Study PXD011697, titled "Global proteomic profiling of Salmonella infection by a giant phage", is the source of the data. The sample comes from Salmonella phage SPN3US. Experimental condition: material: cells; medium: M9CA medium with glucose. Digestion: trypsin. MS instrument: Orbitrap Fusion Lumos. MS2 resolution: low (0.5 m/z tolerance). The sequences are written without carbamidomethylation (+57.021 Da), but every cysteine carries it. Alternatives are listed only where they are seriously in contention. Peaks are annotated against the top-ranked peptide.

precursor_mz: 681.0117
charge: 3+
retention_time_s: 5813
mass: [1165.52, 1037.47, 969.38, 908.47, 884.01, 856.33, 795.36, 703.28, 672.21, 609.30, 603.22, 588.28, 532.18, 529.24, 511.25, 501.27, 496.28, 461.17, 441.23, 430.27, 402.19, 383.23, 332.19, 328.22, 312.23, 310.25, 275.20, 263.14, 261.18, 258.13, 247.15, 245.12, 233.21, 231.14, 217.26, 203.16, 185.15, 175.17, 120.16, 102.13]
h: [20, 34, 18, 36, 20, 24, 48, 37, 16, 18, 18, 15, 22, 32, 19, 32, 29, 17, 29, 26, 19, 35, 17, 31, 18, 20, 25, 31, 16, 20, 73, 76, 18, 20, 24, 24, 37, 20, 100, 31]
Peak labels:
immonium F	120.16
y1	175.17
b4^2	231.14
a2	247.15
b2	275.20
y2	312.23
b3	332.19
y3	383.23
b4	461.17
y4	496.28
b5	532.18
b6	603.22
y5	609.30
b12-H2O^2	672.21
y7	795.36
b16-H2O^2	856.33
y16^2	884.01
y8	908.47
y9	1037.47
y10	1165.52
Possible identities:
* [+26.0157]-TFGEAACLQELDALLAHR | strong, 85%
Calculated mass: 2040.0099 Da
Error: +1.7 ppm
Share of listed intensity explained: 52%
Backbone bonds with an ion: 14 of 17
Order taken from the database: T1-F2, C7-L8, D12-A13